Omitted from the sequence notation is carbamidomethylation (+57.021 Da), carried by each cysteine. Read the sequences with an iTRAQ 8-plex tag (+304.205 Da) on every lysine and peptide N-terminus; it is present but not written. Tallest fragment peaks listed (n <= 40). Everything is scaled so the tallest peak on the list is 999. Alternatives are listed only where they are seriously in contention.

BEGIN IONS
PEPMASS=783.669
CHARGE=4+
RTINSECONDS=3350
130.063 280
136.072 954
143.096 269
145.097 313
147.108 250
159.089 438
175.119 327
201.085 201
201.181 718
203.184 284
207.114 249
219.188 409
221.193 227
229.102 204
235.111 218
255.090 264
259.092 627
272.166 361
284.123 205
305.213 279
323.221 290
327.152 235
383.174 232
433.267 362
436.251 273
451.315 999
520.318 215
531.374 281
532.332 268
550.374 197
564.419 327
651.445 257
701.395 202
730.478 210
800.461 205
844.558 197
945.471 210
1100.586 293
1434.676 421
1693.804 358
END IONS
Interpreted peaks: 451.315 -> y1, 436.251 -> b1, 1434.676 -> b10, 1693.804 -> b12, 305.213 -> tag ion
Likeliest peptide: MIHNGIEYGDMQLIAEAYDVLK
Chance of being right: 60%

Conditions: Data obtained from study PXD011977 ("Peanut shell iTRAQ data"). Sample source (organism): Arachis hypogaea. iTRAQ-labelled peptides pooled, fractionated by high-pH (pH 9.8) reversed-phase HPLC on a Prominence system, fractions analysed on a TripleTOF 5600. Conditions of this sample: run type: fraction series; material: shell; extract: high-pH reversed-phase peptide fraction; itraq channels: mixed treatment conditions. Digestion enzyme: trypsin. The spectra were recorded on TripleTOF 5600.